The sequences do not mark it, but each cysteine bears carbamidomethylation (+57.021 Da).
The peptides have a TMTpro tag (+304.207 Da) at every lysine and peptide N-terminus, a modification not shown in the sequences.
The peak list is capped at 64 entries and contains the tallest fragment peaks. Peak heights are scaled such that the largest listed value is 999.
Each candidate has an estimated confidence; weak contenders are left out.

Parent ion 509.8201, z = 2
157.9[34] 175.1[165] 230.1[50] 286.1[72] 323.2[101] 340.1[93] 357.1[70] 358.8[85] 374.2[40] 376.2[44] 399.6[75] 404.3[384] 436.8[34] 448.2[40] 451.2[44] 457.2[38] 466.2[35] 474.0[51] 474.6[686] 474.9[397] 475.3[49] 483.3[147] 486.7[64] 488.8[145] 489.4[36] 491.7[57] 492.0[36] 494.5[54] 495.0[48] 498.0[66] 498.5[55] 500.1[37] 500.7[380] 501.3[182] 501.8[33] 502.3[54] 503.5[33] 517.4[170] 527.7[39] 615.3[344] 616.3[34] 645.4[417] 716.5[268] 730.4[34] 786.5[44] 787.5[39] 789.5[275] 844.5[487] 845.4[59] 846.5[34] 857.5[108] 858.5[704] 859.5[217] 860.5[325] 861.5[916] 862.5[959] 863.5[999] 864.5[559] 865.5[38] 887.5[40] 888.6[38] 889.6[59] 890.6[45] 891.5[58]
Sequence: VAVAAQR (prob. 0.55)
Observed mass: 1017.626 Da
Peak assignments:
b6 844.5
b4 645.4
b1 404.3
p-H2O^2 500.7
y6 615.3
b5 716.5
y1 175.1
y2-NH3 286.1
y3-NH3 357.1
b6 M+1 845.4
b2 475.3
a1 376.2
y3 374.2
b2-H2O 457.2
y6 M+1 616.3

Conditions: The sample derives from Streptomyces formicae. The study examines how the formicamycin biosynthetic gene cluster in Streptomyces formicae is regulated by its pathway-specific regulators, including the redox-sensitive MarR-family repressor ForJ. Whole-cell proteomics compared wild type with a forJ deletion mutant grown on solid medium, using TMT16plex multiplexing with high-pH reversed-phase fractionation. The sample: material: whole-cell biomass; medium: SFM agar; time: 5 days growth. The proteins underwent trypsin digestion. Acquisition: CID on Orbitrap Eclipse. Fragments were measured at unit resolution, so match them within 0.5 m/z.